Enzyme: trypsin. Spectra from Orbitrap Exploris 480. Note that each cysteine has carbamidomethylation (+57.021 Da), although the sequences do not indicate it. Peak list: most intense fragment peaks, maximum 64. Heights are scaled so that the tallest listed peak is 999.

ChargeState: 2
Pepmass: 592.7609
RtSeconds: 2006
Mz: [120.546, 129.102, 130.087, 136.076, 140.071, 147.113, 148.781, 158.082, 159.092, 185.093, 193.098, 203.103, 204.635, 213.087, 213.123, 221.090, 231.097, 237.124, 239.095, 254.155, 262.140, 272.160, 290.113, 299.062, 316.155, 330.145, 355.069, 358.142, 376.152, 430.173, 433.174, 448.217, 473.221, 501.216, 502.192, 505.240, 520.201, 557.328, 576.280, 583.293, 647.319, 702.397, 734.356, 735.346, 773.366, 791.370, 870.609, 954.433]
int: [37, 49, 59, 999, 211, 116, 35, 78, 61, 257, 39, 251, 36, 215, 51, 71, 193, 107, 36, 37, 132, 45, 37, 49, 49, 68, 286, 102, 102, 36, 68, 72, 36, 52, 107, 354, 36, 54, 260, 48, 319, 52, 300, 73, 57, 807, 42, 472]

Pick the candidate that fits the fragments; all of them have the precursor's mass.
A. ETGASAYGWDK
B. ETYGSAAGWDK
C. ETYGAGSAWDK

B (ETYGSAAGWDK). Looking at matched b and y ions, we get 6 for A, 10 for B and 7 for C.

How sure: very high, 99%
Assignments: y_1-H2O = 129.102, y_1-NH3 = 130.087, immonium Y = 136.076, y_1 = 147.113, immonium W = 159.092, a_2 = 203.103, b_2-H2O = 213.087, b_2 = 231.097, y_2 = 262.140, b_3-H2O = 376.152, int. AGWD = 430.173, b_4-H2O = 433.174, y_3 = 448.217, y_4 = 505.240, b_5-H2O = 520.201, y_5 = 576.280, y_6 = 647.319, y_7 = 734.356, y_8-H2O = 773.366, y_8 = 791.370, y_9 = 954.433